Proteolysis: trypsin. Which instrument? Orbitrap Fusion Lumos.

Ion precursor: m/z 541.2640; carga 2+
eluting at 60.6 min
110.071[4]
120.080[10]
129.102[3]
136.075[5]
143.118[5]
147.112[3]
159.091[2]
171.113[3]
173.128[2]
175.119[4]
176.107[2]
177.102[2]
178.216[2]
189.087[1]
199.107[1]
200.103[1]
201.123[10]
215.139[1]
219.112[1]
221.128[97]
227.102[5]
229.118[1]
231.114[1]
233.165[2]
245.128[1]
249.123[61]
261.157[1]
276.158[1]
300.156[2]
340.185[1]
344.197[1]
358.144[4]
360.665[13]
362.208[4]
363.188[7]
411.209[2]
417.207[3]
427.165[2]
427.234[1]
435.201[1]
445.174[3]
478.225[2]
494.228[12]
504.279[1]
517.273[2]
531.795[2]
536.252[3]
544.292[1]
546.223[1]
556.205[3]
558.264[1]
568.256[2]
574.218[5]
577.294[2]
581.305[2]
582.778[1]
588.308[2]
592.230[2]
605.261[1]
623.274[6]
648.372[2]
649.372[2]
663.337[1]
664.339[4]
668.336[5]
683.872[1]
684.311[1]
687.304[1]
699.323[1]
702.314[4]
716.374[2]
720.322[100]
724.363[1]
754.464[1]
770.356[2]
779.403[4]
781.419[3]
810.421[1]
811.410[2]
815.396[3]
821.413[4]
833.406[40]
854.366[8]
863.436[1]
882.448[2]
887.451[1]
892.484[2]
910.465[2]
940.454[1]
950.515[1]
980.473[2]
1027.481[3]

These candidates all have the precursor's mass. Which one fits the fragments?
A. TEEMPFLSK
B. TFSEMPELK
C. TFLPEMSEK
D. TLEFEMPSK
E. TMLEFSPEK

Option C. The number of matched b and y ions is 2 for A, 5 for B, 13 for C, 3 for D and 3 for E.

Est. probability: 99%
Peak identities:
* 720.322 = y6
* 221.128 = a2
* 249.123 = b2
* 833.406 = y7
* 360.665 = y6++
* 494.228 = y4
* 120.080 = immonium F
* 363.188 = y3
* 623.274 = y5
* 227.102 = internal-PE
* 574.218 = internal-PEMSE
* 358.144 = internal-PEM
* 702.314 = y6-H2O
* 362.208 = b3
* 129.102 = y1-H2O
* 147.112 = y1
* 445.174 = internal-PEMS
* 417.207 = y7++
* 815.396 = y7-H2O
* 980.473 = y8
* 588.308 = b5
* 276.158 = y2
* 340.185 = internal-LPE
* 344.197 = b3-H2O
* 199.107 = internal-PE-CO
* 231.114 = b2-H2O
* 605.261 = y5-H2O